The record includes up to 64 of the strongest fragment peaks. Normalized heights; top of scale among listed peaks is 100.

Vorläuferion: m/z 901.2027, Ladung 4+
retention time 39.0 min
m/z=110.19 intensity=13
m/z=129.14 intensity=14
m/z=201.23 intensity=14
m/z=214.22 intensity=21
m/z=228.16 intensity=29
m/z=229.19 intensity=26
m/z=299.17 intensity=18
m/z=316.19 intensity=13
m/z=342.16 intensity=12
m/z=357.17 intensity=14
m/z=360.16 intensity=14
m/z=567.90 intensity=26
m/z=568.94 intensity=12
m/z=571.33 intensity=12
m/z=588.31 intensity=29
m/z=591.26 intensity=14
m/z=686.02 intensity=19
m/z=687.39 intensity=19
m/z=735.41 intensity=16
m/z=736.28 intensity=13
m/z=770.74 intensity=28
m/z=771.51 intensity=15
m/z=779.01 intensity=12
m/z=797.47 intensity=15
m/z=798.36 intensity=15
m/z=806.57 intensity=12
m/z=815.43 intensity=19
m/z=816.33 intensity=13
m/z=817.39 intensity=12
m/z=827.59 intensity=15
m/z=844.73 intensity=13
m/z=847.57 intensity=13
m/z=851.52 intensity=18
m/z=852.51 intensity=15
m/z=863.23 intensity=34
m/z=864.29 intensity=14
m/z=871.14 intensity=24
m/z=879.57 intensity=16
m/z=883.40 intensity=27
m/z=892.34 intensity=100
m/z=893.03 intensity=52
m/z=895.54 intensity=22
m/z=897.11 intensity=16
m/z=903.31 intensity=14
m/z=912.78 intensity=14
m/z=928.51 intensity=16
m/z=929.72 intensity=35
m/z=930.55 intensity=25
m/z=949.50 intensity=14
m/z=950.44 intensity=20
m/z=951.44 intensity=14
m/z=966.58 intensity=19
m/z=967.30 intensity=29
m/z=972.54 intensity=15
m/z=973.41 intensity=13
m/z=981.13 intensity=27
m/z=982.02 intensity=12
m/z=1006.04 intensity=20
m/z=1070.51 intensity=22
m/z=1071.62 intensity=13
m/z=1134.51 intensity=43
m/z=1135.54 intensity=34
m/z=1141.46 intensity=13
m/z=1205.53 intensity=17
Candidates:
  LDSSGGAVQLPDTSISIHVPEGHVAPGETQQISM(ox)K, probable
Calculated mass: 3600.7730 Da; Mass error: +2.4 ppm; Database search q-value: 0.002
Fragment matches:
m/z=110.19 intensity=13 ann=Imm-H
m/z=129.14 intensity=14 ann=y1-H2O
m/z=201.23 intensity=14 ann=a2
m/z=214.22 intensity=21 ann=unassigned
m/z=228.16 intensity=29 ann=unassigned
m/z=229.19 intensity=26 ann=unassigned
m/z=299.17 intensity=18 ann=unassigned
m/z=316.19 intensity=13 ann=b3
m/z=342.16 intensity=12 ann=unassigned
m/z=357.17 intensity=14 ann=unassigned
m/z=360.16 intensity=14 ann=unassigned
m/z=567.90 intensity=26 ann=y10++
m/z=568.94 intensity=12 ann=unassigned
m/z=571.33 intensity=12 ann=unassigned
m/z=588.31 intensity=29 ann=b7
m/z=591.26 intensity=14 ann=unassigned
m/z=686.02 intensity=19 ann=unassigned
m/z=687.39 intensity=19 ann=b8
m/z=735.41 intensity=16 ann=unassigned
m/z=736.28 intensity=13 ann=unassigned
m/z=770.74 intensity=28 ann=unassigned
m/z=771.51 intensity=15 ann=unassigned
m/z=779.01 intensity=12 ann=unassigned
m/z=797.47 intensity=15 ann=b9-H2O
m/z=798.36 intensity=15 ann=b9-NH3
m/z=806.57 intensity=12 ann=unassigned
m/z=815.43 intensity=19 ann=b9
m/z=816.33 intensity=13 ann=b9 13C
m/z=817.39 intensity=12 ann=unassigned
m/z=827.59 intensity=15 ann=unassigned
m/z=844.73 intensity=13 ann=unassigned
m/z=847.57 intensity=13 ann=unassigned
m/z=851.52 intensity=18 ann=y7
m/z=852.51 intensity=15 ann=unassigned
m/z=863.23 intensity=34 ann=y16++
m/z=864.29 intensity=14 ann=unassigned
m/z=871.14 intensity=24 ann=unassigned
m/z=879.57 intensity=16 ann=unassigned
m/z=883.40 intensity=27 ann=unassigned
m/z=892.34 intensity=100 ann=y25+++
m/z=893.03 intensity=52 ann=unassigned
m/z=895.54 intensity=22 ann=unassigned
m/z=897.11 intensity=16 ann=unassigned
m/z=903.31 intensity=14 ann=unassigned
m/z=912.78 intensity=14 ann=y17++
m/z=928.51 intensity=16 ann=b10
m/z=929.72 intensity=35 ann=y26+++
m/z=930.55 intensity=25 ann=unassigned
m/z=949.50 intensity=14 ann=unassigned
m/z=950.44 intensity=20 ann=unassigned
m/z=951.44 intensity=14 ann=unassigned
m/z=966.58 intensity=19 ann=unassigned
m/z=967.30 intensity=29 ann=unassigned
m/z=972.54 intensity=15 ann=unassigned
m/z=973.41 intensity=13 ann=unassigned
m/z=981.13 intensity=27 ann=y18++
m/z=982.02 intensity=12 ann=unassigned
m/z=1006.04 intensity=20 ann=unassigned
m/z=1070.51 intensity=22 ann=unassigned
m/z=1071.62 intensity=13 ann=unassigned
m/z=1134.51 intensity=43 ann=y10
m/z=1135.54 intensity=34 ann=y10 13C
m/z=1141.46 intensity=13 ann=unassigned
m/z=1205.53 intensity=17 ann=y11

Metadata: Recorded for this sample: run type: standard; material: synthetic tryptic peptide pool. Recorded with HCD fragmentation (instrument: Orbitrap Fusion ETD). Low-resolution MS/MS; allow 0.5 m/z on fragment masses. Material: synthetic peptides.